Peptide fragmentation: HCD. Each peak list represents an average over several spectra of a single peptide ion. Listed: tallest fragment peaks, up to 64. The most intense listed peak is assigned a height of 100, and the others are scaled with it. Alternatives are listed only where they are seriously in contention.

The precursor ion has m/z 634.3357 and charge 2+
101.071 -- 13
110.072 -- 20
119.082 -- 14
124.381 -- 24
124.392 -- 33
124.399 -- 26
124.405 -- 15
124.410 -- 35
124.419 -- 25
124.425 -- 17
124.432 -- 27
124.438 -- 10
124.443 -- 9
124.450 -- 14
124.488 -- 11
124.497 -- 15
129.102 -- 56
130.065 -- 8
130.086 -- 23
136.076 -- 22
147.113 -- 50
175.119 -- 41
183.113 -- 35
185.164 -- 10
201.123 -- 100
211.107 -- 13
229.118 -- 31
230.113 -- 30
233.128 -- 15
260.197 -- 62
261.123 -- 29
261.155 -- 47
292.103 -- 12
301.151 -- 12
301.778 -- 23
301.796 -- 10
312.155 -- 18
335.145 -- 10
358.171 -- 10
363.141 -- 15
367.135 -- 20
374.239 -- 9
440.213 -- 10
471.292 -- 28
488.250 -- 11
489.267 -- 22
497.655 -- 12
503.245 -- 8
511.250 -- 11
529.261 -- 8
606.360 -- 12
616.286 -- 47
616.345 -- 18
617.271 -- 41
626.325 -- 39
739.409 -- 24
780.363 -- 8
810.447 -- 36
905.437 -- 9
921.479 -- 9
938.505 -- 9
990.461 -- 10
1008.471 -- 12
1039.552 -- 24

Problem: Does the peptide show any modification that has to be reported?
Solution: Nope.

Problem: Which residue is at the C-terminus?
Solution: K, lysine.

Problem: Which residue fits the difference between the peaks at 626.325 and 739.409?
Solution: Here the gap is 113.084, a match for leucine or isoleucine (L/I) with its residue mass of 113.084.

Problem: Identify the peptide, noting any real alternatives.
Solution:
1. EVTQAIHNDLK (99%)

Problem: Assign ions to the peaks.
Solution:
m/z 147.11: y1
m/z 260.20: y2
m/z 489.27: y4
m/z 626.33: y5
m/z 739.41: y6
m/z 810.45: y7
m/z 938.51: y8
m/z 1039.55: y9
m/z 229.12: b2
m/z 529.26: b5
m/z 1008.47: b9
m/z 129.10: y1-H2O
m/z 130.09: y1-NH3
m/z 921.48: y8-NH3
m/z 211.11: b2-H2O
m/z 312.16: b3-H2O
m/z 440.21: b4-H2O
m/z 511.25: b5-H2O
m/z 990.46: b9-H2O
m/z 201.12: a2
m/z 301.15: TQA internal
m/z 367.14: HND internal
m/z 101.07: Q immonium
m/z 110.07: H immonium